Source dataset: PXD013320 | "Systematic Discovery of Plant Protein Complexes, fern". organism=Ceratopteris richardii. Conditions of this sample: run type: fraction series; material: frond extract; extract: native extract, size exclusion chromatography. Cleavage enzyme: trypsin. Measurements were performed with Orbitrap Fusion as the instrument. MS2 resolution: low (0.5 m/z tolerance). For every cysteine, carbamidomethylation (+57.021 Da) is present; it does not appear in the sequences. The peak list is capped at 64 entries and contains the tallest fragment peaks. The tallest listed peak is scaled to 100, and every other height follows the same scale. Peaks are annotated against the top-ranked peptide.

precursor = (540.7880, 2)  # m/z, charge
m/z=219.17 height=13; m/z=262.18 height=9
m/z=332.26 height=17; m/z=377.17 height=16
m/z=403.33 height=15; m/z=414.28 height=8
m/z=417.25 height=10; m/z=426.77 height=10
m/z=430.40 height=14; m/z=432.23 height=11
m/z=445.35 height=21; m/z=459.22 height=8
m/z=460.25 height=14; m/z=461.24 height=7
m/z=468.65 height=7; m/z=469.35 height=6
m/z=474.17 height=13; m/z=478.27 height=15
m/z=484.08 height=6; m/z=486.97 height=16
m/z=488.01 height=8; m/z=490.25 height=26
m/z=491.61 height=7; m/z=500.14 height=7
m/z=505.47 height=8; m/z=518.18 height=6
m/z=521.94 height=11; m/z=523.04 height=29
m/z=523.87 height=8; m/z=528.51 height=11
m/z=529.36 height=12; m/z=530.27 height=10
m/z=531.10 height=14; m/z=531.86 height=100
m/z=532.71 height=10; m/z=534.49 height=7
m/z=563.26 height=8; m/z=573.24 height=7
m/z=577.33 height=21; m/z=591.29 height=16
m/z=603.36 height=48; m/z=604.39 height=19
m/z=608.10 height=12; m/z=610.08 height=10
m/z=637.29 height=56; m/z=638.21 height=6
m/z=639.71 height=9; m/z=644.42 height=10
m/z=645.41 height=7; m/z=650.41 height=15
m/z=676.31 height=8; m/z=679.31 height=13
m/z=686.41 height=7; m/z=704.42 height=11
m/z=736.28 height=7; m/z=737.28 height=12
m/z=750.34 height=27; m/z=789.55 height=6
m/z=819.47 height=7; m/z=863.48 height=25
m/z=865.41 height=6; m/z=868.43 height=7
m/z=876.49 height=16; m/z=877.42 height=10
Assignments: 262.18: y2 +SR | 377.17: y3 +D | 490.25: y4 +I | 603.36: y5 +L | 789.55: y7 +SV | 876.49: y8 +S | 478.27: b5 | 591.29: b6 +L | 704.42: b7 +I | 819.47: b8 +D | 460.25: b5-H2O | 573.24: b6-H2O | 686.41: b7-H2O | 676.31: a7 | 531.86: parent-H2O^2 | 604.39: y5 13C | 877.42: y8 13C
Potential peptides:
1. GFSSVLIDSR	near certain, 99%
PTMs: none
Error: +0.3 ppm
Intensity explained: 36%
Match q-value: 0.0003
Protein match: Riboflavin biosynthesis protein PYRD, chloroplastic (KP509_31G071400, A0A8T2QZV3)
Precursor neutral mass: 1079.561 Da